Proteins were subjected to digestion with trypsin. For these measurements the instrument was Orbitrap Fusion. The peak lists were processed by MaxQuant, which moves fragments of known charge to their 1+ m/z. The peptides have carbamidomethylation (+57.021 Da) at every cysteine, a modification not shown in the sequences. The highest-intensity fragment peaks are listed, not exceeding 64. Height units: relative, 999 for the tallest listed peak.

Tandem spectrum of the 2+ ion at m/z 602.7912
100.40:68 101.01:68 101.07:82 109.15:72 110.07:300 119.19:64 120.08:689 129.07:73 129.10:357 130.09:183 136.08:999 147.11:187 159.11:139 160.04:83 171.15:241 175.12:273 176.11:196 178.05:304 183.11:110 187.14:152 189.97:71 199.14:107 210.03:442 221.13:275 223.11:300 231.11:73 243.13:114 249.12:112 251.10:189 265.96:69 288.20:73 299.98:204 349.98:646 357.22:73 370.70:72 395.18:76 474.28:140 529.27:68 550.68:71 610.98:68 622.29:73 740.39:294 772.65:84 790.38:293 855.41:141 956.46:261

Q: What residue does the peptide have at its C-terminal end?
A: Arginine (R).

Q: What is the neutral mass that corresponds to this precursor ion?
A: By the relation M = (m/z − 1.00728) × 2, M is 1203.568 Da.

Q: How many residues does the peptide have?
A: A total of 9 residues.

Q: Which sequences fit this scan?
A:
* FTTDHEWLR	firm

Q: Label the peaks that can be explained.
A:
| m/z | ion |
|---|---|
| 110.07 | immonium H |
| 120.08 | immonium F |
| 175.12 | y1 |
| 221.13 | a2 |
| 231.11 | b2-18 |
| 249.12 | b2 |
| 288.20 | y2 |
| 370.70 | y5(2+) |
| 474.28 | y3 |
| 740.39 | y5 |
| 855.41 | y6 |
| 956.46 | y7 |